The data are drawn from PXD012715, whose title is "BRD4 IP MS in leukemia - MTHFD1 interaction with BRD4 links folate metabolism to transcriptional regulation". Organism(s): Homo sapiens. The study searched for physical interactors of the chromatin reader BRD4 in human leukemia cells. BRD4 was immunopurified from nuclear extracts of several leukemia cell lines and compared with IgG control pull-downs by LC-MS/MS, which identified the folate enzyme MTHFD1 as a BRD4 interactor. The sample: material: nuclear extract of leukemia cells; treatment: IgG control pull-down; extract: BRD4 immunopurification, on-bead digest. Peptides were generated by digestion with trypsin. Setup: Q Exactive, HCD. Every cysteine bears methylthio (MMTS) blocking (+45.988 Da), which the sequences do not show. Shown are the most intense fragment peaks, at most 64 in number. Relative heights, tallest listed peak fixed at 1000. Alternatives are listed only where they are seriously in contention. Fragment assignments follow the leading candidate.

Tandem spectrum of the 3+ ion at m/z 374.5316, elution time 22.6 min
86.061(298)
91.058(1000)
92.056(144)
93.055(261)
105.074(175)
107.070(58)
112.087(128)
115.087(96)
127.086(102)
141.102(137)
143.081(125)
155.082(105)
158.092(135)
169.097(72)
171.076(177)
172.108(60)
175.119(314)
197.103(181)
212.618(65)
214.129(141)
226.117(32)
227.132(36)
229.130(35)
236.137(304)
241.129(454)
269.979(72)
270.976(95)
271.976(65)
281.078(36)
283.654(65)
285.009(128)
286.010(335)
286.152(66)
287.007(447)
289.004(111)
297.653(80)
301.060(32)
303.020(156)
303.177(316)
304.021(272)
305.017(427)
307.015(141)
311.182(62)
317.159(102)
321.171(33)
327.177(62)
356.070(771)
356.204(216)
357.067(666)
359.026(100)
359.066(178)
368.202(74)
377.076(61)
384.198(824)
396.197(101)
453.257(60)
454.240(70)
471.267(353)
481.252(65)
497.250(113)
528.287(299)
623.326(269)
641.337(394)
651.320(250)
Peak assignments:
mz,ion
175.119,y(1) +R
286.152,b(2) +ER
454.240,b(4) +PA
158.092,y(1)-NH3
311.182,y(3)-H2O
497.250,y(5)-NH3
651.320,y(7)-NH3
112.087,immonium R-NH3
Proposed sequence: ERPAPGNAGPR
Confidence: 0.15
Competing matches: KGGP[+15.9949]PPPNWR - 0.15; KGGPP[+15.9949]PPNWR - 0.05
Observed mass: 1120.573 Da